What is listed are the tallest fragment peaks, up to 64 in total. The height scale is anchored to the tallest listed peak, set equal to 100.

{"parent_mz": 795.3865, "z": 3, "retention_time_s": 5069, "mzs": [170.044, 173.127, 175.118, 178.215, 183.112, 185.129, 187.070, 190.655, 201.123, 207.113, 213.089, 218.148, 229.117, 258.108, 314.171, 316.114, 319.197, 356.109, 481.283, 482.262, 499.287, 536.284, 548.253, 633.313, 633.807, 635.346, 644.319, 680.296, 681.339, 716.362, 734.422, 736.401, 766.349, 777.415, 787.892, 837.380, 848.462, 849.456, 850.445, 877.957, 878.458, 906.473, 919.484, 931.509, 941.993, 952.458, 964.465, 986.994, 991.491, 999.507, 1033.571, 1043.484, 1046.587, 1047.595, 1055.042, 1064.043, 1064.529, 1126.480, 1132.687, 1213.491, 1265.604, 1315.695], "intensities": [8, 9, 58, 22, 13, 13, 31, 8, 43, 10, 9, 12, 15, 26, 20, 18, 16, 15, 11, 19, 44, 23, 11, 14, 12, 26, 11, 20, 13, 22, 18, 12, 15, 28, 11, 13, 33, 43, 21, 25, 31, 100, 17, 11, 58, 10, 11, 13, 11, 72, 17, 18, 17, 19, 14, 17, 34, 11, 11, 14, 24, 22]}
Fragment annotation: y1 +R (175.118), y4 +FVD (536.284), y5 +V (635.346), y6 +V (734.422), y7 +N (848.462), y9 +VV (1046.587), y12 +PGD (1315.695), y13++ +R (736.401), y15++ +PE (849.456), y16++ +G (877.957), y17++ +G (906.473), y18++ +A (941.993), y19++ +D (999.507), y20++ +E (1064.043), b3 +AGE (258.108), y20-H2O++ (1055.042), int(GE) (187.070), int(DVV) (314.171), int(GEE) (316.114), y16++ M+1 (878.458), y9 M+1 (1047.595)
Assignment: AGEEDAGGPERPGDVVNVVFVDR [99%]
Mods: none
Theoretical neutral mass: 2383.1404 Da
Error: -1.2 ppm
Species: Homo sapiens
Observed mass: 2383.138 Da
Specificity: one end was not made by the enzyme
Order taken from the database: A1-E3, P9-E10, P12-D14, F20-D22

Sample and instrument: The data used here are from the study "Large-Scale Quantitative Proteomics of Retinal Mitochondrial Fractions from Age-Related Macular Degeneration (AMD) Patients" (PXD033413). In terms of species, the sample is from Homo sapiens. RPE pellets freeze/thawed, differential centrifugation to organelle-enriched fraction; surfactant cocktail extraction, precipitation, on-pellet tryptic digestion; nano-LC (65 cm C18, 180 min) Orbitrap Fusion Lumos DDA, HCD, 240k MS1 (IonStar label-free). Sample details: material: retinal pigment epithelium, organelle-enriched fraction; clinical group: no AMD (Minnesota Grading System stage 1). Enzyme used for proteolysis: trypsin. Mass spectrometer used: Orbitrap Fusion Lumos.